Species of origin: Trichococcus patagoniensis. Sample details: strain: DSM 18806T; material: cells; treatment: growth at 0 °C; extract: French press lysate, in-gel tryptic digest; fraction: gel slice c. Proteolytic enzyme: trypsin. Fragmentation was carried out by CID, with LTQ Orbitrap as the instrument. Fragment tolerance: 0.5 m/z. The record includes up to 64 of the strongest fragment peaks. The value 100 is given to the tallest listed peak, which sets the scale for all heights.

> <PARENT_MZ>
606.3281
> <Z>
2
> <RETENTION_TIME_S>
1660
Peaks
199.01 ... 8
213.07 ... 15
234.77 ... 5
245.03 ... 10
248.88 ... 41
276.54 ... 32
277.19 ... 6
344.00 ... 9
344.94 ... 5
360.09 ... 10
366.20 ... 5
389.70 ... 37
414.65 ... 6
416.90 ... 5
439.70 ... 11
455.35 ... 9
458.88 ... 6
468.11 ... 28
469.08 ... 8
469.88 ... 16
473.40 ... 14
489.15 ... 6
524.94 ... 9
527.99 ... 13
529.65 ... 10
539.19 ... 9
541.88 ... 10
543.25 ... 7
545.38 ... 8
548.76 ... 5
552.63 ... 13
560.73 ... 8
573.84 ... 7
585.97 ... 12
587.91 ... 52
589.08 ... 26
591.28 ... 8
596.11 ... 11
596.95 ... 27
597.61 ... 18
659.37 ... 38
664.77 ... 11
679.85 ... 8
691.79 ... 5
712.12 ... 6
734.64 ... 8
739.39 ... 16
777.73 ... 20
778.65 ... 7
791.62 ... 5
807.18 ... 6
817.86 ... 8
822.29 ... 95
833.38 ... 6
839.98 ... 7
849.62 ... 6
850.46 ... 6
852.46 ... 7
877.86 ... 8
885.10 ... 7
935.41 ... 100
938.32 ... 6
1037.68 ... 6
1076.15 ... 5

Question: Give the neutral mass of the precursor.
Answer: Result 1210.642 Da; calc: (m/z − 1.00728) × 2.

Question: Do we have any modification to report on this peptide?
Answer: None.

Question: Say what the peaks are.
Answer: y8 935.41; y7 822.29; a2 248.88; y6 659.37; precursor-18^2 597.61; b6 739.39; y4 473.40; y4-18 455.35; y9^2 524.94; b9 1037.68; b2 277.19

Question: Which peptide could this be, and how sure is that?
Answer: YIIYGEGQIR
Probability: 99%

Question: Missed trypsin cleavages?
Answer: Missed sites: 0.

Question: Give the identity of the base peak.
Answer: m/z 935.41, ion y8, the last 8 residues (IYGEGQIR), charge 1+.

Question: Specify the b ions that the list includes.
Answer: b2, b6 and b9.

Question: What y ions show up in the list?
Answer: y4, y6, y7, y8 and y9.